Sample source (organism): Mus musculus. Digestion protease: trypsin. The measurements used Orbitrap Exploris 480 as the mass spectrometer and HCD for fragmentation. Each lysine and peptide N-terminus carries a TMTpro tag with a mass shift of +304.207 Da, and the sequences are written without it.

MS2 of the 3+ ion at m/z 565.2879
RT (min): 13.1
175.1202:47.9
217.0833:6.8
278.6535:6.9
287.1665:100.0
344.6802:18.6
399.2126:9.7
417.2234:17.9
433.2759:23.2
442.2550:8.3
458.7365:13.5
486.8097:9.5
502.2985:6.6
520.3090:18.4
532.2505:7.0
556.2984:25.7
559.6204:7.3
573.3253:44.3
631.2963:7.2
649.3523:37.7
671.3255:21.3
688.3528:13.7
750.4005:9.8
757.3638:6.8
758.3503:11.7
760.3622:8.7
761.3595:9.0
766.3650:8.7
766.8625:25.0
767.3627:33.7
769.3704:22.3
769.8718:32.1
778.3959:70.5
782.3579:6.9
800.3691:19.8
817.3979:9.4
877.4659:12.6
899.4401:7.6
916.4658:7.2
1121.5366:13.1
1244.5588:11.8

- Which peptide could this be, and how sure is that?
  - QSEEVEDGGGARR (0.99)

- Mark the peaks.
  {"175.1202": "y1", "217.0833": "internal SE", "278.6535": "y6-NH3^2", "287.1665": "y6^2", "344.6802": "y7^2", "433.2759": "b1", "442.2550": "y4-NH3", "458.7365": "y9^2", "502.2985": "b2-H2O", "520.3090": "b2", "556.2984": "y6-NH3", "573.3253": "y6", "631.2963": "y12^2", "649.3523": "b3", "671.3255": "y7-NH3", "688.3528": "y7", "750.4005": "a4", "778.3959": "b4", "800.3691": "y8-NH3", "817.3979": "y8", "877.4659": "b5", "899.4401": "y9-NH3", "916.4658": "y9", "1121.5366": "b7", "1244.5588": "y12-NH3"}

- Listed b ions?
  b1, b2, b3, b4, b5 and b7.

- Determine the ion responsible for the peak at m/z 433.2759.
  That's b1 at m/z 433.2759, in other words the first residue (Q), charge 1+.

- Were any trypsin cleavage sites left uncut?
  The number of missed sites is 1: after R12.

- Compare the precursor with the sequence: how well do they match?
  The calculated m/z is 565.2857, so the error is +3.9 ppm.